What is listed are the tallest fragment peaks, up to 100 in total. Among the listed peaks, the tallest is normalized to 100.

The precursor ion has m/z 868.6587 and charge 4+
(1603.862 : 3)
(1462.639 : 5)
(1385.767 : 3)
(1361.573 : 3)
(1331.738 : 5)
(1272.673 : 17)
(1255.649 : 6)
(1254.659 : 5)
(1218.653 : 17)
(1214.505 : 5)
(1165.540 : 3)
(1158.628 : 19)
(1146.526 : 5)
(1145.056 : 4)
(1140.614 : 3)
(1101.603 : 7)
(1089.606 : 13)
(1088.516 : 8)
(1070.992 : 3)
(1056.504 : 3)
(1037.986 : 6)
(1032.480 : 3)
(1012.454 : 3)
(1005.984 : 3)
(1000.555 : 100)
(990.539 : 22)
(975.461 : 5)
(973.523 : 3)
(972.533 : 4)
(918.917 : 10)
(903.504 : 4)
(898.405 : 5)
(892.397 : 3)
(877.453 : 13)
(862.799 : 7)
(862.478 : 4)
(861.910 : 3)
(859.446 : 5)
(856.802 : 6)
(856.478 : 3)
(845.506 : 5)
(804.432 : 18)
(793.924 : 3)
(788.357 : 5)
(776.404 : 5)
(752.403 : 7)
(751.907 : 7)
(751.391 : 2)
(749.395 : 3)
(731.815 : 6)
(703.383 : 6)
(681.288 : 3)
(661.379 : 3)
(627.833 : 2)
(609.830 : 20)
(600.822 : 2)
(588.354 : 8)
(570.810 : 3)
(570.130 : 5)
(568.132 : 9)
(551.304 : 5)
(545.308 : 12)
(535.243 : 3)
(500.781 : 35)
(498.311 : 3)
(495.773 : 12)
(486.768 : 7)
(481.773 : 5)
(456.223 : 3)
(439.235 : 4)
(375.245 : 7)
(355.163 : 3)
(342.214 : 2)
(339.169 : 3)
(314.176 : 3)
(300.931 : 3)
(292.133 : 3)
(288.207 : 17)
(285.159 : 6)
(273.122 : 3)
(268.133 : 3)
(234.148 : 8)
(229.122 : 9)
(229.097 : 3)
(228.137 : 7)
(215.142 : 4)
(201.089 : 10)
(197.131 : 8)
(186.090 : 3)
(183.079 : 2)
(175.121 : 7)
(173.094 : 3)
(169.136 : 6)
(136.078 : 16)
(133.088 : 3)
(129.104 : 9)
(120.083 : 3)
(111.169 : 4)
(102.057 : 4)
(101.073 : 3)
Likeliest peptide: QGVSPEMYYQLTGTTEEDLHKQM[Oxidation]EADADIR - 90%
Monoisotopic mass: 3470.5606 Da
Precursor error: +13.0 ppm
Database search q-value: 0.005
Organism: Carnobacterium divergens
Identified fragments: 288.21 is y(2), 136.08 is imm(Y), 1088.52 is y(19)++, 175.12 is y(1), 1037.99 is y(18)++, 285.16 is b(3), 102.06 is imm(E), 1145.06 is y(20)++, 892.40 is b(8), 1056.50 is y(19)-CH4SO++, 186.09 is b(2), 1005.98 is y(18)-CH4SO++, 268.13 is b(3)-NH3, 101.07 is a(1), 355.16 is b(4)-NH3
Apparently also in the isolation window: AGLKQYDTIVEINGTPVTDNVSLR [z=3] - 498.31 is b(5), 588.35 is y(5), 661.38 is b(6), 703.38 is y(6), 776.40 is b(7), 804.43 is y(7), 877.45 is b(8), 903.50 is y(8), 990.54 is b(9), 1000.56 is y(9), 1089.61 is b(10), 1101.60 is y(10), 1158.63 is y(11), 1218.65 is b(11), 1272.67 is y(12), 1331.74 is b(12), 1385.77 is y(13), 1603.86 is b(15)

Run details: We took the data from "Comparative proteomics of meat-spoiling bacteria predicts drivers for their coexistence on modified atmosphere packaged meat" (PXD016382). Experimental condition: material: bacterial cells; medium: meat simulation medium; time: exponential growth phase. The protease here was trypsin. MS/MS on Q Exactive HF-X, fragmentation by HCD.